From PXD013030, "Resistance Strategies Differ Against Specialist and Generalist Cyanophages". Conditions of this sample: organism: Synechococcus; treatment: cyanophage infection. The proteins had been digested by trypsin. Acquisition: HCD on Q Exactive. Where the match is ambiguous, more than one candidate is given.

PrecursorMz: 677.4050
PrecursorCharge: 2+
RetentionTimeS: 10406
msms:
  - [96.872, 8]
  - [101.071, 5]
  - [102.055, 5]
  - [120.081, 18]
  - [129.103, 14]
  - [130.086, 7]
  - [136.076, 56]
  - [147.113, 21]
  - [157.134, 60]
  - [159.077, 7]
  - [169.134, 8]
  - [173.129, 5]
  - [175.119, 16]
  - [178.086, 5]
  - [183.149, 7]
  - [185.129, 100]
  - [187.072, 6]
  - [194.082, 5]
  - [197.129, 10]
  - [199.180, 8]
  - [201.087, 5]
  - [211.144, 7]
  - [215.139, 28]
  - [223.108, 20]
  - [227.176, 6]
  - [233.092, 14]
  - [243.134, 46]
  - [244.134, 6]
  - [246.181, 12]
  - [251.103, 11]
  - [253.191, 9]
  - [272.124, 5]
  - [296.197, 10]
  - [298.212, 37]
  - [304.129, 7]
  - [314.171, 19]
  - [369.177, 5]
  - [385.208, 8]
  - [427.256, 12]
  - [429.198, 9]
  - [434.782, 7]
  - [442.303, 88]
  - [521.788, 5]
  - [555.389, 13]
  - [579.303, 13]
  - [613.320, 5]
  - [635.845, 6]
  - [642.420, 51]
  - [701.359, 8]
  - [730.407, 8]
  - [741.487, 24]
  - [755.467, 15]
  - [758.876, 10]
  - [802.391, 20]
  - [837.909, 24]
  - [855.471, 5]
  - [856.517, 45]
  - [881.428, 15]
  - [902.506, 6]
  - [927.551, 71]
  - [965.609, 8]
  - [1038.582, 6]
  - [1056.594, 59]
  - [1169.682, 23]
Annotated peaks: 147.113 [y1]; 246.181 [y2]; 442.303 [y4]; 555.389 [y5]; 642.420 [y6]; 741.487 [y7]; 856.517 [y8]; 927.551 [y9]; 1056.594 [y10]; 1169.682 [y11]; 185.129 [b2]; 298.212 [b3]; 427.256 [b4]; 613.320 [b6]; 129.103 [y1-18]; 130.086 [y1-17]; 1038.582 [y10-18]; 157.134 [a2]; 159.077 [internal AD-28]; 169.134 [internal PV-28]; 183.149 [internal LP-28]; 187.072 [internal AD]; 197.129 [internal PV]; 199.180 [internal LL-28]; 201.087 [internal EA]; 211.144 [internal LP]; 215.139 [internal LE-28]; 227.176 [internal LL]; 243.134 [internal LE]; 296.197 [internal PVV]; 314.171 [internal LEA]; 429.198 [internal LEAD]; 102.055 [immonium E]
Putative IDs:
  ALLEADVSLPVVK - 0.99
Mods: none | Formula: C62H108N14O19 | Monoisotopic mass: 1352.7915 Da | Precursor error: +2.9 ppm | Matched intensity: 70% | Bonds covered: 10 of 12 | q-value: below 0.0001 | Observed mass: 1352.795 Da